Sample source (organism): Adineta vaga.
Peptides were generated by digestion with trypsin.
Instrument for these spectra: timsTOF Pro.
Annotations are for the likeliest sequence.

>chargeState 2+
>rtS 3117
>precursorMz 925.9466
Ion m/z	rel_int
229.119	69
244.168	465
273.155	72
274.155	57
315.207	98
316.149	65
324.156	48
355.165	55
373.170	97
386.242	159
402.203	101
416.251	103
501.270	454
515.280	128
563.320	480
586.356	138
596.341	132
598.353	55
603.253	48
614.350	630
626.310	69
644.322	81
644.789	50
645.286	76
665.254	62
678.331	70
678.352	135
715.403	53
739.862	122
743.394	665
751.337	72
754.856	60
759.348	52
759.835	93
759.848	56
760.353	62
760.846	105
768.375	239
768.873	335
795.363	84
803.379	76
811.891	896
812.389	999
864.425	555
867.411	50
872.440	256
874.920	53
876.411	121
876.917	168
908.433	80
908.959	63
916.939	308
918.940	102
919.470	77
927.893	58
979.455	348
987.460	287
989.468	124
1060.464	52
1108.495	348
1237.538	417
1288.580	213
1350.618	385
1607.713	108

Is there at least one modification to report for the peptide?
Modifications to report: none.

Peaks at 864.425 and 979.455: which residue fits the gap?
A gap of 115.030 fits aspartate (D), residue mass 115.027.

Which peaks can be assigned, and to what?
* 244.17 = y2+
* 315.21 = y3+
* 416.25 = y4+
* 563.32 = y5+
* 678.35 = y6+
* 864.43 = y7+
* 979.46 = y8+
* 1108.50 = y9+
* 1237.54 = y10+
* 1350.62 = y11+
* 739.86 = y12++
* 768.38 = y13++
* 811.89 = y14++
* 876.41 = y15++
* 229.12 = b2+
* 316.15 = b3+
* 373.17 = b4+
* 501.27 = b5+
* 614.35 = b6+
* 743.39 = b7+
* 872.44 = b8+
* 987.46 = b9+
* 1288.58 = b11+
* 644.79 = b11++
* 1607.71 = b14+
* 803.38 = y14-NH3++
* 867.41 = y15-H2O++
* 355.17 = b4-H2O+
* 596.34 = b6-H2O+
* 759.84 = b13-H2O++
* 795.36 = b14-H2O++
* 586.36 = a6+
* 715.40 = a7+
* 916.94 = precursor-H2O++
* 273.16 = int(SGK)
* 386.24 = int(SGKL)
* 645.29 = b11++ 13C
* 768.87 = y13++ 13C
* 812.39 = y14++ 13C
* 876.92 = y15++ 13C

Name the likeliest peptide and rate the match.
VESGKLEEDWDFTAPK (confidence 99%)

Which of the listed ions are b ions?
b2, b3, b4, b5, b6, b7, b8, b9, b11 and b14.

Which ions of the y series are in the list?
y2, y3, y4, y5, y6, y7, y8, y9, y10, y11, y12, y13, y14 and y15.

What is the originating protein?
Calreticulin (XAT740_LOCUS58979, A0A816GCT8, Adineta ricciae), residues 190 to 205 (other genes whose proteins hold it: 6).